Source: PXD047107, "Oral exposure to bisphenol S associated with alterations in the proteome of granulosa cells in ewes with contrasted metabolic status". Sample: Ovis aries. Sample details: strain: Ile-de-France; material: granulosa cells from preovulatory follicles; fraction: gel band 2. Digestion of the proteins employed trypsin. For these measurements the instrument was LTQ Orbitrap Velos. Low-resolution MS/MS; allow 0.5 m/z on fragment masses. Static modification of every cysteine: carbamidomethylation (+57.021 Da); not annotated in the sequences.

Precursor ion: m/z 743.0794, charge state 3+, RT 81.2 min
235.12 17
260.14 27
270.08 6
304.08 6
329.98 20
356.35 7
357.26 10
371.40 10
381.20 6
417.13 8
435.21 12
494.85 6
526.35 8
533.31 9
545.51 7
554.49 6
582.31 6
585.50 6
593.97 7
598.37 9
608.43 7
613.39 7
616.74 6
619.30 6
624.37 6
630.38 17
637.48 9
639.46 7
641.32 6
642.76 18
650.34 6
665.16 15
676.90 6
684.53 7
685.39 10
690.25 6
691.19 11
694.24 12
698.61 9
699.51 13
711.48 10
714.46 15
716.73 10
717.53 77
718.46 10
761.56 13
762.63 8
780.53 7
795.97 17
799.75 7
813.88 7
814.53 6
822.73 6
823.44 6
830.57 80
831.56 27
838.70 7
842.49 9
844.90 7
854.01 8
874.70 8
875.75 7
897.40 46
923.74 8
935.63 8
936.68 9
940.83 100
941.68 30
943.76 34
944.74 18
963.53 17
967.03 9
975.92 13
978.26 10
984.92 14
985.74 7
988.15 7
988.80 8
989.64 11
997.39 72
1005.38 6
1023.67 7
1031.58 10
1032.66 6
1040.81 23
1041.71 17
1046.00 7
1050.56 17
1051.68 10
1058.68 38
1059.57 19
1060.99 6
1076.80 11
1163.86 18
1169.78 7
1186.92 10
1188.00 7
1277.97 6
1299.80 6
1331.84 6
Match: FSISSDYKLKDILSQLEIK [0.99]
PTMs: none
Formula: C102H167N23O32
Precursor mass error: +0.7 ppm
Explained intensity: 54%
From protein: Serpin domain-containing protein (JEQ12_008023, A0A835ZX46)
Taxon: Ovis aries
What each peak is: 235.12 (b2), 260.14 (y2), 435.21 (b4), 593.97 (y10^2+), 613.39 (y5-NH3), 619.30 (b6-H2O), 630.38 (y5), 637.48 (b6), 642.76 (b11^2+), 699.51 (b12^2+ or y6-H2O), 714.46 (y12^2+), 717.53 (y6), 718.46 (y6 iso1), 795.97 (y13^2+), 799.75 (b14^2+), 830.57 (y7), 831.56 (y7 iso1), 897.40 (y15^2+), 940.83 (y16^2+), 943.76 (y8), 944.74 (y8 iso1), 984.92 (b17^2+), 997.39 (y17^2+), 1040.81 (y18^2+), 1058.68 (y9), 1059.57 (y9 iso1), 1186.92 (y10), 1188.00 (y10 iso1), 1299.80 (y11)